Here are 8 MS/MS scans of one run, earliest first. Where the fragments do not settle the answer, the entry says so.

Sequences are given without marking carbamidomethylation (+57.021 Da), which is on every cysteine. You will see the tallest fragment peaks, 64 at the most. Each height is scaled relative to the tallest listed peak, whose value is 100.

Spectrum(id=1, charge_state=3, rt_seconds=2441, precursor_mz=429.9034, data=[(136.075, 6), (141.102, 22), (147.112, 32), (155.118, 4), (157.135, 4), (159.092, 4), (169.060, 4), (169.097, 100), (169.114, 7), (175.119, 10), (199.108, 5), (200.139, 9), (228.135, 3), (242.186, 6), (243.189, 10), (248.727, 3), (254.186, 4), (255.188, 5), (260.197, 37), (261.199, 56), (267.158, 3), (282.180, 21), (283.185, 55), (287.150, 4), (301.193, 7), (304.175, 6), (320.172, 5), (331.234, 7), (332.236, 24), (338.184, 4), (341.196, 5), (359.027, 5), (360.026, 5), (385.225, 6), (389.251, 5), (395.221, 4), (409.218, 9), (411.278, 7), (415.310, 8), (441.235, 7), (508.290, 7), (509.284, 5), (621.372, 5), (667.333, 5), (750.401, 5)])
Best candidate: FRHPEIVAYR (confidence 0.90)
Peak annotations: 136.08 (Imm-Y) | 175.12 (y1) | 287.15 (b2-NH3) | 304.18 (b2) | 320.17 (y2-H2O) | 338.18 (y2) | 409.22 (y3) | 441.24 (b3) | 508.29 (y4) | 621.37 (y5) | 667.33 (b5) | 750.40 (y6)

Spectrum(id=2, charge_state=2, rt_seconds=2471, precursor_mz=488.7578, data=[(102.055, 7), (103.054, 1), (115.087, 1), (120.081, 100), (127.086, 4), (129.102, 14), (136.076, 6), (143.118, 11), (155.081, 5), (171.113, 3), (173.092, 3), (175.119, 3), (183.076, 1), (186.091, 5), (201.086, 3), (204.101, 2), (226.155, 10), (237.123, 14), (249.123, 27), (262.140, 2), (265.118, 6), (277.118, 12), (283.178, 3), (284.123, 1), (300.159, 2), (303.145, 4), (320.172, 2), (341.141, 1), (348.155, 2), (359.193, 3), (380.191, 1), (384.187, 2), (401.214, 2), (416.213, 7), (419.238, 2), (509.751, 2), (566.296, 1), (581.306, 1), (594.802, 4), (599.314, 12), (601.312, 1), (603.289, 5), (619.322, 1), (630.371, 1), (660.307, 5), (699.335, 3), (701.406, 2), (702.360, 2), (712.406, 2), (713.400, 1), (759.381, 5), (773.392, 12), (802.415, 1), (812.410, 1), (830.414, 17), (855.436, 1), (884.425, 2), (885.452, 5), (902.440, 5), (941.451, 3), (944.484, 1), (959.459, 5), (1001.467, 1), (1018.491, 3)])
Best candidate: TYIPTPER (confidence 0.60)
Peak annotations: 102.06 (Imm-E) | 136.08 (Imm-Y) | 175.12 (y1) | 237.12 (a2) | 265.12 (b2) | 300.16 (y5 2+) | 384.19 (y3-NH3) | 401.21 (y3) | 581.31 (y5-H2O) | 599.31 (y5)

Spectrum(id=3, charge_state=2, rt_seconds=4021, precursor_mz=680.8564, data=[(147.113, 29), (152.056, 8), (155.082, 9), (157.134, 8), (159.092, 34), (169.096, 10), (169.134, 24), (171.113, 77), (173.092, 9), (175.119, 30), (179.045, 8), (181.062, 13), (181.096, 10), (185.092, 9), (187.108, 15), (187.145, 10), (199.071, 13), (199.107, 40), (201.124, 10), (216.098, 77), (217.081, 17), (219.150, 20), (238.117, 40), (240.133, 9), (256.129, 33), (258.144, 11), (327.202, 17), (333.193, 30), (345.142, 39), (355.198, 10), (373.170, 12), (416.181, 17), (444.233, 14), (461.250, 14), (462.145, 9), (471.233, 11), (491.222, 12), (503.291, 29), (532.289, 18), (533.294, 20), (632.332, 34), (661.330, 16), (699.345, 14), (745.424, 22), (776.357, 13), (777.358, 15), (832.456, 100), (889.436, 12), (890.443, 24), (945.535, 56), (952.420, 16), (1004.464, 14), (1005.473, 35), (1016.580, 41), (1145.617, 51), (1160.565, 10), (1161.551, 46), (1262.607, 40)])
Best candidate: SQEALSLESGLAR (confidence 0.99)
Peak annotations: 175.12 (y1) | 199.07 (b2-NH3) | 216.10 (b2) | 240.13 (int. SGL-H2O) | 258.14 (int. SGL) | 345.14 (b3) | 416.18 (b4) | 503.29 (y5) | 632.33 (y6) | 745.42 (y7) | 832.46 (y8) | 945.54 (y9) | 1016.58 (y10) | 1145.62 (y11)

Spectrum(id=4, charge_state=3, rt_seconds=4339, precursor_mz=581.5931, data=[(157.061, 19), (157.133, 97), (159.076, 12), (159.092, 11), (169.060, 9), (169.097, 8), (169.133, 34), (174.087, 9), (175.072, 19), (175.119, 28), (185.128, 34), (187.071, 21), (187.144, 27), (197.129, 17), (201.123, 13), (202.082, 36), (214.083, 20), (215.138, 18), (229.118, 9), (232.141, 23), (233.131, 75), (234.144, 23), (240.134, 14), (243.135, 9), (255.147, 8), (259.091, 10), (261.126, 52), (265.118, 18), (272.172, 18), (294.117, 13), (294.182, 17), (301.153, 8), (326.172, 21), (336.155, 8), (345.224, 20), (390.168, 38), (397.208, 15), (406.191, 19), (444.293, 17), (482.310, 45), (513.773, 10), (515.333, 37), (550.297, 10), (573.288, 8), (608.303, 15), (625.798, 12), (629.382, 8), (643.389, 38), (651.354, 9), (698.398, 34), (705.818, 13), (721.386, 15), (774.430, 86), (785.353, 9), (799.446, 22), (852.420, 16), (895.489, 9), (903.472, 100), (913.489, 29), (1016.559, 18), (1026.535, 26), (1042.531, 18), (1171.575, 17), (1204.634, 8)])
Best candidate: SSGTCGFGHMLGEQFK (confidence 0.90)
Peak annotations: 157.06 (b2-H2O) | 175.07 (b2) | 214.08 (b3-H2O) | 294.18 (y2) | 608.30 (y5) | 625.80 (y11 2+) | 705.82 (y12 2+) | 721.39 (y6) | 852.42 (y7)

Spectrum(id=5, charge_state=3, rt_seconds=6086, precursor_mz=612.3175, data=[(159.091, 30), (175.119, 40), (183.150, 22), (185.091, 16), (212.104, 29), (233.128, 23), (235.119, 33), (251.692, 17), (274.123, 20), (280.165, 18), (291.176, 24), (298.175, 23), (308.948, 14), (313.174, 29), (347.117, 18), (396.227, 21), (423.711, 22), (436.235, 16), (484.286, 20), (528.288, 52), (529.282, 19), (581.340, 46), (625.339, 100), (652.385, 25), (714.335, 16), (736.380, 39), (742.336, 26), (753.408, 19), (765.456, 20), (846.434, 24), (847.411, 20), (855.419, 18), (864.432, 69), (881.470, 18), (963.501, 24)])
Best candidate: AAS(-h2o)ALWCLVQQPPQQR (confidence 0.80)
Peak annotations: 159.09 (Imm-W) | 175.12 (y1) | 212.10 (b3) | 274.12 (int. CL) | 313.17 (y5 2+) | 347.12 (int. WC) | 396.23 (b5) | 528.29 (y4) | 625.34 (y5) | 736.38 (y6-NH3) | 742.34 (b7) | 753.41 (y6) | 855.42 (b8) | 864.43 (y7-NH3) | 881.47 (y7) | 963.50 (y8-NH3)

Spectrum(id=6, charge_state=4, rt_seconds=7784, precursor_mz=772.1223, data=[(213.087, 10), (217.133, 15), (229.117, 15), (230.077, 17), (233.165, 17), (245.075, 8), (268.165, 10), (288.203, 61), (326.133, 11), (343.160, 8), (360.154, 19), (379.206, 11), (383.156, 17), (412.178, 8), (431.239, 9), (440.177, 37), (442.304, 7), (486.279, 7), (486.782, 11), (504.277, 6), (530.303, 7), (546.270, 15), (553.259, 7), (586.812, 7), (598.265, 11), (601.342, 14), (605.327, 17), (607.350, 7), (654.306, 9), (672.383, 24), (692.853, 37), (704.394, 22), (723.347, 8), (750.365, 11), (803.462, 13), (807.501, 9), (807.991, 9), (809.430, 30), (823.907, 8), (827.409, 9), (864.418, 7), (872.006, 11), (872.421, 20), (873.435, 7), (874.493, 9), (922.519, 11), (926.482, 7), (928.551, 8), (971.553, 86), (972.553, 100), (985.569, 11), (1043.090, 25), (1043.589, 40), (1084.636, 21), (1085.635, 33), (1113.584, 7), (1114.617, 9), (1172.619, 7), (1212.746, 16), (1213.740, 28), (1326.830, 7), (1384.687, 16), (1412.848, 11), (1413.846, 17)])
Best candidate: QIHVN(deam)FSVADETPFDPDSYLHAAVAANR (confidence 0.95)
Peak annotations: 360.15 (int. PFD) | 379.21 (b3) | 431.24 (y4) | 530.30 (y5) | 586.81 (y11 2+) | 601.34 (y6) | 672.38 (y7) | 692.85 (y13 2+) | 723.35 (b6-NH3) | 750.37 (y14 2+) | 809.43 (y8) | 823.91 (y15 2+) | 827.41 (b7) | 872.42 (y16 2+) | 922.52 (y9) | 926.48 (b8) | 1172.62 (y11) | 1384.69 (y13)

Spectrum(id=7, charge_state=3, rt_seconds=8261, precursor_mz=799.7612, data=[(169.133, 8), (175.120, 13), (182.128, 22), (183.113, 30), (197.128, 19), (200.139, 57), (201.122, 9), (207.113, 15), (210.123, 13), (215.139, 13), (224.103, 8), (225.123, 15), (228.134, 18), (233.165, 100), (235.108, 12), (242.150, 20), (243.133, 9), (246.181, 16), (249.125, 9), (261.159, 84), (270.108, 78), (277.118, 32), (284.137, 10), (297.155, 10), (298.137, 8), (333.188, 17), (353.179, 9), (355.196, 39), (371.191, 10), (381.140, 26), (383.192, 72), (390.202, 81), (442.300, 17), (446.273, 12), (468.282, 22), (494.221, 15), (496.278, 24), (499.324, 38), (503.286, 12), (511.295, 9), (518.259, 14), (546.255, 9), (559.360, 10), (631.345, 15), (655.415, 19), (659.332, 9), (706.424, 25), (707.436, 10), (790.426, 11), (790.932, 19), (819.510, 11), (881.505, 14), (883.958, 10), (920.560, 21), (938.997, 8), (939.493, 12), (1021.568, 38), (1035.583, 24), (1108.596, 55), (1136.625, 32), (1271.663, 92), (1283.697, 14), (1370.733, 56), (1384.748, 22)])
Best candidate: LFELQPGDLIYSGT(-h2o)PEGVGPVVK (confidence 0.85)
Peak annotations: 169.13 (int. PV-CO) | 197.13 (int. PV) | 215.14 (int. EL-CO) | 225.12 (int. EL-H2O) | 233.17 (a2) | 242.15 (int. LQ) | 243.13 (int. EL) | 246.18 (y2) | 249.13 (int. FE-CO) | 261.16 (b2) | 270.11 (int. PGD) | 277.12 (int. FE) | 371.19 (int. ELQ) | 383.19 (int. PGDL) | 390.20 (b3) | 442.30 (y4) | 496.28 (int. PGDLI) | 499.32 (y5) | 503.29 (b4) | 518.26 (int. FELQ) | 631.35 (b5) | 655.42 (y7) | 881.51 (y9) | 939.00 (y19-H2O 2+) | 939.49 (y19-NH3 2+) | 1021.57 (y11) | 1108.60 (y12) | 1271.66 (y13) | 1384.75 (y14)

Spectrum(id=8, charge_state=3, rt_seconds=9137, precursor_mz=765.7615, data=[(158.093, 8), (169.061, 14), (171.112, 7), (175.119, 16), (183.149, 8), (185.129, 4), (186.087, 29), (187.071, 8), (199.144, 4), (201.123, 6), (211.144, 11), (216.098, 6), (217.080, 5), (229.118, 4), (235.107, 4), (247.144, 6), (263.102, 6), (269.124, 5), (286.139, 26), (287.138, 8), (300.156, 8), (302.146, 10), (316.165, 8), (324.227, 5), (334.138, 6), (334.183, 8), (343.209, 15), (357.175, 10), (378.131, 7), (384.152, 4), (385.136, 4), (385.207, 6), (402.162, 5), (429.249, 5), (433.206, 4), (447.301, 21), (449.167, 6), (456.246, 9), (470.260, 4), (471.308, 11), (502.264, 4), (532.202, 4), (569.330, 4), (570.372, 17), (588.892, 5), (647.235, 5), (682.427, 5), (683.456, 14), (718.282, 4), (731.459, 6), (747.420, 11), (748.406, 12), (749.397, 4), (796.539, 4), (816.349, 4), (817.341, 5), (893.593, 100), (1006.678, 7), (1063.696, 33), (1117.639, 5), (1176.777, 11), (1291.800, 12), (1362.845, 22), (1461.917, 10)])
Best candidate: ANTDFDAVVADLGLPLIVKPAR (confidence 0.99)
Peak annotations: 158.09 (a2) | 169.06 (b2-NH3) | 171.11 (int. AV) | 175.12 (y1) | 183.15 (int. LP-CO) | 186.09 (b2) | 187.07 (int. DA) | 199.14 (int. VV) | 201.12 (int. DL-CO) | 211.14 (int. LP) | 216.10 (int. NT) | 217.08 (int. TD) | 229.12 (int. DL) | 235.11 (int. DF-CO) | 263.10 (int. DF) | 269.12 (b3-H2O) | 286.14 (int. DAV) | 287.14 (b3) | 300.16 (int. ADL) | 324.23 (int. LPL) | 334.14 (int. FDA) | 343.21 (y3) | 357.18 (int. ADLG) | 378.13 (int. DFD) | 384.15 (b4-H2O) | 385.14 (b4-NH3) | 385.21 (int. DAVV) | 402.16 (b4) | 433.21 (int. FDAV) | 447.30 (y8 2+) | 449.17 (int. DFDA) | 471.31 (y4) | 532.20 (b5-NH3) | 570.37 (y5) | 588.89 (y11 2+) | 647.24 (b6-NH3) | 683.46 (y6) | 731.46 (y14 2+) | 796.54 (y7) | 816.35 (b8-H2O) | 817.34 (b8-NH3) | 893.59 (y8) | 1006.68 (y9) | 1063.70 (y10) | 1176.78 (y11) | 1291.80 (y12) | 1362.85 (y13) | 1461.92 (y14)

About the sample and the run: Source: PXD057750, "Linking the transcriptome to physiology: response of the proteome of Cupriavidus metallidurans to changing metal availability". Organism(s): Cupriavidus metallidurans CH34. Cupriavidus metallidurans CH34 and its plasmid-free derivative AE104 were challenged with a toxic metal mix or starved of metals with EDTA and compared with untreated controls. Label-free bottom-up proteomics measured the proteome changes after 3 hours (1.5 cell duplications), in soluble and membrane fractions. Experimental condition: medium: Tris-buffered mineral salt medium with sodium gluconate. Peptides were generated by digestion with trypsin. The spectra come from Orbitrap Exploris 480, and fragmentation was by HCD.